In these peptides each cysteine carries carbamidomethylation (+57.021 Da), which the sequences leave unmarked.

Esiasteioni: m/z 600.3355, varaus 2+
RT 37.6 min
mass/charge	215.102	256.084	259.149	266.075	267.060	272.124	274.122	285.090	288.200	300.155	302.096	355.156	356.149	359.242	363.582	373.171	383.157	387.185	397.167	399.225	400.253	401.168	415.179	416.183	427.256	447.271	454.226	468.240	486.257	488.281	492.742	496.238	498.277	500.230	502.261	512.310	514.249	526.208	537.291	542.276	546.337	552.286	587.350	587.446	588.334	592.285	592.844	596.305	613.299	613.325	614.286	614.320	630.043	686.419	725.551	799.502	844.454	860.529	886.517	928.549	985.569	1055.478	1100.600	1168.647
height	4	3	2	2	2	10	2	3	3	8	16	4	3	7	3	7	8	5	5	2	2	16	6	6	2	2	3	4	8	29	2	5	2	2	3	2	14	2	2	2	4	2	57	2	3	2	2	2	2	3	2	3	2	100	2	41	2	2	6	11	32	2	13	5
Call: VDGEIVVEALR [secure, 99%]
PTMs: none
Elemental formula: C52H90N14O18
Theoretical neutral mass: 1198.6558 Da
Explained intensity: 79%
Cleavages seen: 9 of 10
Organism: Caulobacter vibrioides
Peaks accounted for: {"y2": 288.20, "y3": 359.24, "y4": 488.28, "y5": 587.35, "y6": 686.42, "y7": 799.50, "y7^2+": 400.25, "y8": 928.55, "y9": 985.57, "y10": 1100.60, "b2": 215.10, "b3": 272.12, "b4": 401.17, "b5": 514.25, "b6": 613.33, "b4-H2O": 383.16, "b5-H2O": 496.24, "a4": 373.17, "a5": 486.26, "int GEI": 300.16, "int DGE": 302.10, "int GEIV": 399.23, "int DGEI": 415.18}

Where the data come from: Derived from Caulobacter vibrioides NA1000. Experimental condition: strain: NA1000; material: whole cells. Digestion protease: trypsin. Acquired on timsTOF Pro.